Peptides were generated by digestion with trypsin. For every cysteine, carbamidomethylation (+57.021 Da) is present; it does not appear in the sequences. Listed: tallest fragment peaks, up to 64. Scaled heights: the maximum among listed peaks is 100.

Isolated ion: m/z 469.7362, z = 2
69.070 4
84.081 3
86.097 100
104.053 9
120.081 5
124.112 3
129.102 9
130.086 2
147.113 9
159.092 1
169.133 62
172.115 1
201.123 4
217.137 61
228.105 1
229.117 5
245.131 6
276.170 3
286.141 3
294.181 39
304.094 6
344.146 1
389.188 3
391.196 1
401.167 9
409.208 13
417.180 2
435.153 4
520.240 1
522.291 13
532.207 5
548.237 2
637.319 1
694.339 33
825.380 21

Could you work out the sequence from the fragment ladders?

Since the precursor at m/z 469.7362 has charge 2+, its neutral mass is 937.458 Da.

y ladder, read from the C-terminal end, beginning with water plus a proton (19.018):
y1 147.113: +128.095 = K
y2 294.181: +147.068 = F
y3 409.208: +115.027 = D
y4 522.291: +113.083 = L/I
y5 637.319: +115.028 = D
y6 694.339: +57.020 = G
y7 825.380: +131.041 = M
From the last y ion up to MH+: 113.09 = L/I

b series, reading in from the N-terminus, initial value a proton (1.007):
b2 245.131: +244.124 = possibly F + P, or L/I + M (order not shown)
b4 417.180: +172.049 = possibly D + G (order not shown)

The sequence assigned to this spectrum is IMGDIDFK, and its computed mass is 937.458 Da. The mass differences alone cannot distinguish L from I.

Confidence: near certain
Peak identities: 86.097 [imm L/I] | 217.137 [a2] | 294.181 [y2] | 694.339 [y6] | 825.380 [y7] | 522.291 [y4] | 409.208 [y3] | 129.102 [y1-H2O] | 401.167 [internal GDID] | 104.053 [imm M] | 147.113 [y1] | 245.131 [b2] | 304.094 [internal MGD] | 120.081 [imm F] | 229.117 [internal DI] | 201.123 [internal DI-CO] | 276.170 [y2-H2O] | 84.081 [imm K-NH3] | 389.188 [a4] | 286.141 [internal GDI] | 130.086 [y1-NH3] | 417.180 [b4] | 637.319 [y5] | 344.146 [internal DID] | 391.196 [y3-H2O]